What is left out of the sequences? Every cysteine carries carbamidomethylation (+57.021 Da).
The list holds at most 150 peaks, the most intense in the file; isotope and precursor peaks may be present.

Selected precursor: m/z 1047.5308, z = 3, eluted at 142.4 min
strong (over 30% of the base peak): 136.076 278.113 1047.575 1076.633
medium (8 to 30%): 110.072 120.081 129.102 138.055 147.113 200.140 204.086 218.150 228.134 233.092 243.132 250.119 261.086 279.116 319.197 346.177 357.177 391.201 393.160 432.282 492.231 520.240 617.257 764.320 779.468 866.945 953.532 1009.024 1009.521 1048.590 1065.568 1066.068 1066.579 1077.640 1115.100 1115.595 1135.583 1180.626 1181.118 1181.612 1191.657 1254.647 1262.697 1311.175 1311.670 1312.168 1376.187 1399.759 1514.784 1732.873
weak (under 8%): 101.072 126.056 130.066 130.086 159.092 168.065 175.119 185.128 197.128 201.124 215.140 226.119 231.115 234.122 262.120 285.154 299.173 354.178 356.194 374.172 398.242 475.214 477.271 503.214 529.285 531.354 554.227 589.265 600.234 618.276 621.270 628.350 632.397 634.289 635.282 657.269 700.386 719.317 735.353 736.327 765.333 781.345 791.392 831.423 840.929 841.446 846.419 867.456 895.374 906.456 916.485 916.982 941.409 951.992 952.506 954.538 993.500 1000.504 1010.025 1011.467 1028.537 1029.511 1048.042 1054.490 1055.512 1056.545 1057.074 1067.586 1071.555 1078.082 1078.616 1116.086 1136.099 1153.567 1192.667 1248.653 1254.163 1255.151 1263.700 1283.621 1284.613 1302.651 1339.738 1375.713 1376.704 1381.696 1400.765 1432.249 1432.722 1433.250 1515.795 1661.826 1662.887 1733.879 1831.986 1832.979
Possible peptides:
1. YNLENFMVINAVAFDHADPSIFTVLTAK, probability 99%
PTMs: none | Formula: C145H218N34O42S | Monoisotopic mass: 3139.5689 Da | Matched intensity: 66% | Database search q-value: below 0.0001 | From protein: Homogentisate 1,2-dioxygenase (Hgd, O09173) | Residues: 277-304 | Observed mass: 3139.571 Da
Fragment matches: imm. H = 110.072, imm. F = 120.081, y1-H2O = 129.102, y1-NH3 = 130.086, imm. Y = 136.076, y1 = 147.113, int(LT-H2O) = 197.128, y2-H2O = 200.140, y2-NH3 = 201.124, int(LT) = 215.140, y2 = 218.150, int(NL) = 228.134, int(MV) = 231.115, int(NF-CO) = 234.122, int(LE) = 243.132, a2 = 250.119, b2-NH3 = 261.086, int(NF) = 262.120, b2 = 278.113, int(FM) = 279.116, int(NAV) = 285.154, int(INA) = 299.173, y3 = 319.197, int(NAVA) = 356.194, int(NLE) = 357.177, b3-NH3 = 374.172, b3 = 391.201, int(NFM) = 393.160, int(VINA) = 398.242, y4 = 432.282, int(NFMV) = 492.231, b4-NH3 = 503.214, b4 = 520.240, y5 = 531.354, b5-NH3 = 617.257, y6 = 632.397, b5 = 634.289, y13++ = 700.386, b6-NH3 = 764.320, y7 = 779.468, b6 = 781.345, y15++ = 831.423, y16++ = 866.945, b7-NH3 = 895.374, y17++ = 916.485, y17++ isotope = 916.982, y18++ = 951.992, y19-NH3++ = 1000.504, y19++ = 1009.024, y19++ isotope = 1009.521, y19++ 2nd isotope = 1010.025, b8 = 1011.467, y20-H2O++ = 1056.545, y20++ = 1065.568, y20++ isotope = 1066.068, y10 = 1076.633, y10 isotope = 1077.640, y21++ = 1115.100, y21++ isotope = 1115.595, y22++ = 1180.626, y22++ isotope = 1181.118, y22++ 2nd isotope = 1181.612, y11 = 1191.657, y11 isotope = 1192.667, y23++ = 1254.163, y12 = 1262.697, y12 isotope = 1263.700, y24-NH3++ = 1302.651, y24++ = 1311.175, y24++ isotope = 1311.670, y24++ 2nd isotope = 1312.168, y25++ = 1375.713, y13 = 1399.759, y13 isotope = 1400.765, y26++ = 1432.249, y14 = 1514.784, y14 isotope = 1515.795, y15 = 1661.826, y16 = 1732.873, y16 isotope = 1733.879, y17 = 1831.986, y17 isotope = 1832.979

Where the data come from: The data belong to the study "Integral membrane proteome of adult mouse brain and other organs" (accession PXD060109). The specimen is from Mus musculus. Sample conditions: genotype: wild type; material: kidney; extract: integral membrane fraction (carbonate-extracted); time: adult. Proteins were cut into peptides with trypsin.